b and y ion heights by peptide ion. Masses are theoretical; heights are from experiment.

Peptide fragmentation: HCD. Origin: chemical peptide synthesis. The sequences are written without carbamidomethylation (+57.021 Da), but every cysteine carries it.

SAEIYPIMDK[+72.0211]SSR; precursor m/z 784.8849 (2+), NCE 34
159.0764  19.5 [b(2)]
175.1190  6.1 [y(1)]
262.1510  1.7 [y(2)]
288.1190  45.3 [b(3)]
349.1830  1.7 [y(3)]
401.2031  11.1 [b(4)]
503.2553  6.4 [y(8)++]
549.2991  12.2 [y(4)]
564.2664  1.1 [b(5)]
584.7870  2.9 [y(9)++]
664.3260  5.1 [y(5)]
795.3665  11.2 [y(6)]
908.4506  6.8 [y(7)]
1005.5034  100.0 [y(8)]
1168.5667  35.0 [y(9)]
1281.6508  6.0 [y(10)]
1410.6934  1.1 [y(11)]

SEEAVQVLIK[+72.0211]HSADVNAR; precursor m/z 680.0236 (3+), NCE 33
175.1190  12.6 [y(1)]
217.0819  88.5 [b(2)]
246.1561  2.8 [y(2)]
346.1245  43.5 [b(3)]
360.1990  7.1 [y(3)]
417.1616  33.1 [b(4)]
435.2148  18.9 [y(8)++]
459.2674  31.2 [y(4)]
516.2300  5.3 [b(5)]
535.2729  26.2 [y(9)++]
574.2944  11.0 [y(5)]
591.8149  24.7 [y(10)++]
644.2886  2.5 [b(6)]
645.3315  15.5 [y(6)]
648.3569  33.6 [y(11)++]
697.8912  31.6 [y(12)++]
732.3635  60.1 [y(7)]
743.3570  2.5 [b(7)]
761.9205  24.3 [y(13)++]
811.4547  26.5 [y(14)++]
846.9732  24.2 [y(15)++]
869.4224  100.0 [y(8)]
911.4945  25.4 [y(16)++]
976.0158  1.3 [y(17)++]
1069.5385  69.1 [y(9)]
1182.6226  40.6 [y(10)]
1295.7067  33.5 [y(11)]
1394.7750  11.7 [y(12)]
1522.8336  3.3 [y(13)]

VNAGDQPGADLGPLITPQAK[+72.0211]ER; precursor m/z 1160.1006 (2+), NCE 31
175.1190  21.9 [y(1)]
214.1186  15.9 [b(2)]
285.1557  9.4 [b(3)]
304.1616  13.2 [y(2)]
457.2041  16.9 [b(5)]
504.2776  13.2 [y(3)]
575.3148  8.9 [y(4)]
585.2627  26.7 [b(6)]
682.3155  1.8 [b(7)]
703.3734  4.0 [y(5)]
739.3369  2.4 [b(8)]
800.4261  100.0 [y(6)]
810.3741  12.8 [b(9)]
867.9729  46.4 [y(16)++]
901.4738  90.3 [y(7)]
925.4010  8.5 [b(10)]
932.0021  5.1 [y(17)++]
1008.5234  0.5 [b(20)++]
1014.5579  23.9 [y(8)]
1018.0264  2.4 [y(19)++]
1038.4851  7.4 [b(11)]
1053.5449  0.3 [y(20)++]
1095.5065  9.8 [b(12)]
1110.5664  1.4 [y(21)++]
1127.6418  1.1 [y(9)]
1224.6947  52.1 [y(10)]
1281.7162  54.3 [y(11)]
1305.6433  0.2 [b(14)]
1394.8002  15.6 [y(12)]
1418.7274  3.8 [b(15)]
1509.8271  14.2 [y(13)]
1519.7751  2.6 [b(16)]
1580.8643  5.4 [y(14)]
1637.8857  9.3 [y(15)]
1734.9385  33.3 [y(16)]
1744.8865  0.4 [b(18)]

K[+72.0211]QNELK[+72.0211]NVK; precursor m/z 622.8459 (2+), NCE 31
147.1128  100.0 [y(1)]
246.1812  6.2 [y(2)]
329.1819  58.4 [b(2)]
360.2242  18.3 [y(3)]
443.2249  9.4 [b(3)]
458.7585  1.5 [y(7)++]
500.2589  1.2 [b(7)++]
549.7931  5.0 [b(8)++]
560.3402  9.4 [y(4)]
572.2675  4.9 [b(4)]
673.4243  15.3 [y(5)]
685.3515  4.4 [b(5)]
802.4669  13.5 [y(6)]
885.4677  1.9 [b(6)]
916.5098  47.1 [y(7)]
1044.5684  11.9 [y(8)]
1098.5790  2.8 [b(8)]

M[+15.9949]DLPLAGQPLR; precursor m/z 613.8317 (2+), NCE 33
175.1190  8.7 [y(1)]
263.0696  35.3 [b(2)]
288.2030  1.0 [y(2)]
376.1537  28.9 [b(3)]
385.2558  7.5 [y(3)]
426.2585  6.1 [y(8)++]
473.2065  0.8 [b(4)]
482.8005  0.8 [y(9)++]
513.3143  0.6 [y(4)]
570.3358  45.2 [y(5)]
586.2905  0.3 [b(5)]
641.3729  15.4 [y(6)]
714.3491  0.3 [b(7)]
754.4570  7.7 [y(7)]
851.5098  100.0 [y(8)]
964.5938  5.3 [y(9)]
1079.6207  2.3 [y(10)]

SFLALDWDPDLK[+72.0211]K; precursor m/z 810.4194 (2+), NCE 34
147.1128  29.4 [y(1)]
235.1077  84.9 [b(2)]
347.2289  34.4 [y(2)]
348.1918  61.2 [b(3)]
419.2289  17.6 [b(4)]
460.3130  19.0 [y(3)]
672.3926  100.0 [y(5)]
787.4196  12.4 [y(6)]
973.4989  16.1 [y(7)]
1088.5259  22.7 [y(8)]
1201.6100  20.5 [y(9)]
1272.6471  16.1 [y(10)]

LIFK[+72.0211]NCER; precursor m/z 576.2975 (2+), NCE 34
175.1190  100.0 [y(1)]
227.1754  16.8 [b(2)]
304.1616  2.8 [y(2)]
374.2438  4.3 [b(3)]

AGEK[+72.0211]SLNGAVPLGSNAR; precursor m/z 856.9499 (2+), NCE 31
129.0659  2.9 [b(2)]
175.1190  22.8 [y(1)]
258.1085  6.6 [b(3)]
360.1990  1.1 [y(3)]
447.2310  2.8 [y(4)]
458.2245  4.6 [b(4)]
471.2618  2.4 [y(10)++]
504.2525  3.0 [y(5)]
545.2566  1.9 [b(5)]
617.3365  1.1 [y(6)]
628.3413  1.5 [y(13)++]
658.3406  8.9 [b(6)]
677.3541  1.3 [b(14)++]
714.3893  100.0 [y(7)]
772.3835  0.6 [b(7)]
813.4577  15.9 [y(8)]
829.4050  6.3 [b(8)]
884.4948  5.3 [y(9)]
900.4421  4.1 [b(9)]
941.5163  22.1 [y(10)]
999.5106  2.4 [b(10)]
1055.5592  18.5 [y(11)]
1168.6433  18.7 [y(12)]
1209.6473  0.4 [b(12)]
1255.6753  6.8 [y(13)]

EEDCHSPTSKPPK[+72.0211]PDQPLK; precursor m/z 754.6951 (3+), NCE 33
147.1128  36.0 [y(1)]
260.1969  12.3 [y(2)]
357.2496  21.4 [y(3)]
497.7820  10.0 [y(8)++]
546.3084  100.0 [y(9)++]
697.3879  29.0 [y(6)]
752.9221  11.5 [y(13)++]
796.4381  12.7 [y(14)++]
994.5568  29.2 [y(8)]
1091.6095  42.4 [y(9)]
1268.5212  11.2 [b(11)]

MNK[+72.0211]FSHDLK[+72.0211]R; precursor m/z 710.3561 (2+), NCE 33
175.1190  35.8 [y(1)]
246.0907  13.7 [b(2)]
370.7061  7.8 [y(5)++]
375.2350  10.1 [y(2)]
414.2221  11.2 [y(6)++]
446.2068  63.1 [b(3)]
488.3191  31.8 [y(3)]
587.8144  38.9 [y(8)++]
603.3461  26.1 [y(4)]
644.8359  27.3 [y(9)++]
740.4050  38.3 [y(5)]
827.4370  100.0 [y(6)]
932.3931  8.2 [b(7)]
974.5054  87.7 [y(7)]
1174.6215  26.3 [y(8)]
1245.5933  4.0 [b(9)]
1288.6644  8.8 [y(9)]

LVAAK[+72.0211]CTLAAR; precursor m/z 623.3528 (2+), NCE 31
175.1190  51.8 [y(1)]
213.1598  100.0 [b(2)]
246.1561  15.4 [y(2)]
284.1969  39.0 [b(3)]
317.1932  18.2 [y(3)]
355.2340  6.7 [b(4)]
430.2773  19.2 [y(4)]
481.7580  1.2 [y(8)++]
531.3250  37.8 [y(5)]
555.3501  2.3 [b(5)]
566.8108  1.7 [y(10)++]
715.3807  4.8 [b(6)]
1132.6143  0.6 [y(10)]

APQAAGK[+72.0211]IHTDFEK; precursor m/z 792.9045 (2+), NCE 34
147.1128  23.7 [y(1)]
169.0972  35.9 [b(2)]
276.1554  12.9 [y(2)]
297.1557  65.0 [b(3)]
368.1928  71.5 [b(4)]
423.2238  22.4 [y(3)]
439.2299  20.1 [b(5)]
538.2507  12.9 [y(4)]
639.2985  34.1 [y(5)]
696.3675  17.5 [b(7)]
757.3859  36.2 [y(13)++]
776.3574  68.5 [y(6)]
889.4414  35.9 [y(7)]
1089.5575  18.5 [y(8)]
1146.5790  92.4 [y(9)]
1162.5851  10.1 [b(11)]
1217.6161  78.0 [y(10)]
1288.6532  100.0 [y(11)]
1416.7118  18.6 [y(12)]
1438.6962  10.4 [b(13)]

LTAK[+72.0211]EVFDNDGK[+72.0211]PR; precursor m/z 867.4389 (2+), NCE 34
175.1190  12.5 [y(1)]
215.1390  12.0 [b(2)]
272.1717  30.1 [y(2)]
472.2878  4.3 [y(3)]
486.2922  8.0 [b(4)]
529.3093  48.9 [y(4)]
615.3348  7.1 [b(5)]
644.3362  6.6 [y(5)]
714.4033  3.2 [b(6)]
758.3792  38.4 [y(6)]
873.4061  44.3 [y(7)]
1020.4745  100.0 [y(8)]
1119.5430  70.9 [y(9)]
1248.5854  73.2 [y(10)]
1448.7015  13.0 [y(11)]
1519.7388  11.7 [y(12)]
1620.7864  2.1 [y(13)]